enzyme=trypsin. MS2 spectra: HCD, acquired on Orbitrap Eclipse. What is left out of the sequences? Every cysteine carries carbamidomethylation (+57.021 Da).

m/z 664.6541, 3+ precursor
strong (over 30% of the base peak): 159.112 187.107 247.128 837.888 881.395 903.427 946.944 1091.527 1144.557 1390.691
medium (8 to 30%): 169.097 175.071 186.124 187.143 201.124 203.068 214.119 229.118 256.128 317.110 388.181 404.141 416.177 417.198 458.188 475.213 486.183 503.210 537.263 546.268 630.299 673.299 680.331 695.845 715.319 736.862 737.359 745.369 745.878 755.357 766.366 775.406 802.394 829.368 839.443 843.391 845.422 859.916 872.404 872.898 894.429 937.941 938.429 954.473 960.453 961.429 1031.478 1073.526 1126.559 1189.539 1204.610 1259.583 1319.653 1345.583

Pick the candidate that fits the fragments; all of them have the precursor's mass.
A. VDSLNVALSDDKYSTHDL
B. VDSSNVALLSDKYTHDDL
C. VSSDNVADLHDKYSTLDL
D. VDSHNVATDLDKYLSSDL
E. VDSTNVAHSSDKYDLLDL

Answer: C
Matched b and y fragment ions: 2 for A, 8 for B, 17 for C, 2 for D and 2 for E.

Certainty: 0.99
Assigned peaks:
mz,ion
159.112,a2
169.097,b2-H2O
175.071,internal-SS
186.124,internal-NV-CO
187.107,b2
203.068,internal-SD
214.119,internal-NV
229.118,y2-H2O
247.128,y2
256.128,b3-H2O
317.110,internal-SDN
404.141,internal-SSDN
416.177,internal-SDNV
417.198,internal-STLD
475.213,a5
486.183,b5-NH3
503.210,b5
537.263,y9-H2O++
546.268,y9++
695.845,y12++
736.862,y13-NH3++
737.359,y13-NH3++ 13C
745.369,y13++
766.366,b14++
802.394,y14++
839.443,y7
859.916,y15++
894.429,y16-H2O++
903.427,y16++
937.941,y17-H2O++
938.429,y17-NH3++
946.944,y17++
954.473,y8
1073.526,y9-H2O
1091.527,y9
1204.610,y10
1319.653,y11
1390.691,y12